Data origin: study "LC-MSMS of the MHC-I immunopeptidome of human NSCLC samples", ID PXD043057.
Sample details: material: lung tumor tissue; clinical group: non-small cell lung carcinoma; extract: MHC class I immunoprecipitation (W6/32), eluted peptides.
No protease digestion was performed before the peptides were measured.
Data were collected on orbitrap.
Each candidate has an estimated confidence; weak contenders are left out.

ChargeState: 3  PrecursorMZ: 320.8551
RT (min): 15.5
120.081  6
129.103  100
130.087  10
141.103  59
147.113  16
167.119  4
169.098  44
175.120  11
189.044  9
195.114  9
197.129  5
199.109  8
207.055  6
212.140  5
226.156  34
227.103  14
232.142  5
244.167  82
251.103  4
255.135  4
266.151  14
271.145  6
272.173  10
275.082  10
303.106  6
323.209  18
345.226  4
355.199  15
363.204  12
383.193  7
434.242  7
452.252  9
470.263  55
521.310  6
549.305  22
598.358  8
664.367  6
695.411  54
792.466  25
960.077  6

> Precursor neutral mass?
It comes to 959.543 Da, via (m/z − 1.00728) × 3.

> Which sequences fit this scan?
{"PAPPKPEPK": "99%"}

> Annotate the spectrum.
129.103 is y1-H2O, 244.167 is y2, 141.103 is a2, 470.263 is y4, 695.411 is y6, 169.098 is b2, 226.156 is y2-H2O, 792.466 is y7, 549.305 is internal-PPKPE, 323.209 is internal-PPK, 147.113 is y1, 355.199 is y3-H2O, 266.151 is b3, 227.103 is internal-PE, 363.204 is b4, 130.087 is y1-NH3, 195.114 is internal-PP, 452.252 is y4-H2O, 199.109 is internal-PE-CO, 598.358 is y5, 167.119 is internal-PP-CO

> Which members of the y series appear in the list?
y1, y2, y4, y5, y6 and y7.

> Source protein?
Non-histone chromosomal protein HMG-17 (HMGN2, P05204), residues 32 to 40; the same sequence is also encoded elsewhere (other genes: 1).

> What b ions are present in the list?
b2, b3 and b4.

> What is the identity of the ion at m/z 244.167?
m/z 244.167 is y2: the last 2 residues (PK), charge 1+.